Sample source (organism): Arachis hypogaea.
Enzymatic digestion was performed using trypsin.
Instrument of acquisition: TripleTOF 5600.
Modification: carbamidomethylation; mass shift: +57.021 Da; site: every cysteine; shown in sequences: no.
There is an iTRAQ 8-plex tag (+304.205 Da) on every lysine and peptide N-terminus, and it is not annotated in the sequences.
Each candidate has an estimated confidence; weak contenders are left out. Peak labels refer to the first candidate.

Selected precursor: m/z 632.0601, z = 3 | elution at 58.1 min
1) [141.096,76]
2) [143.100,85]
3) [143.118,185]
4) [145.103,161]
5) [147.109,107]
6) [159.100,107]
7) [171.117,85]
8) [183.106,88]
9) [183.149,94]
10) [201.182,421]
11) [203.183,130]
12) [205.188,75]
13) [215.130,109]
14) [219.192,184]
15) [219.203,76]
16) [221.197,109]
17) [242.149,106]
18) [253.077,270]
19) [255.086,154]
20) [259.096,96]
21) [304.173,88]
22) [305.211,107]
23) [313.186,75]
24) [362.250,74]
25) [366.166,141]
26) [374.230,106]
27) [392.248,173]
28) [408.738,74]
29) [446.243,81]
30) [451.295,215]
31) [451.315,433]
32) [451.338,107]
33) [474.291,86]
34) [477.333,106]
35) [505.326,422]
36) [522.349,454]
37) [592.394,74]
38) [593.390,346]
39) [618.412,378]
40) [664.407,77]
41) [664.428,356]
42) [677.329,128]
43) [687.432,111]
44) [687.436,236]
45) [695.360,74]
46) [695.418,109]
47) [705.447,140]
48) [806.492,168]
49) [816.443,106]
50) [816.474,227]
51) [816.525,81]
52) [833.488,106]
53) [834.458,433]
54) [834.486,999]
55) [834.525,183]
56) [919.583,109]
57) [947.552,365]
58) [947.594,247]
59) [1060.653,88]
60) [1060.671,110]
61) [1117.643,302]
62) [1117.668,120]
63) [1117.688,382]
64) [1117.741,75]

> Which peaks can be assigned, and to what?
* 451.315 = y1
* 522.349 = y2
* 593.390 = y3
* 664.428 = y4
* 834.525 = y6
* 392.248 = b1
* 505.326 = b2
* 618.412 = b3
* 705.447 = b4
* 834.486 = b5
* 1060.653 = b7
* 1117.668 = b8
* 687.436 = b4-H2O
* 816.474 = b5-H2O
* 477.333 = a2
* 806.492 = a5
* 947.594 = p++
* 242.149 = int. GIA
* 313.186 = int. GIAA
* 305.211 = whole tag

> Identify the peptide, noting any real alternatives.
SILSEILGIAAAK
Match confidence: very high, 99%
Runners-up: n/a

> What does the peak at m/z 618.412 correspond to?
m/z 618.412 corresponds to b3, i.e. the first 3 residues (SIL), charge 1+.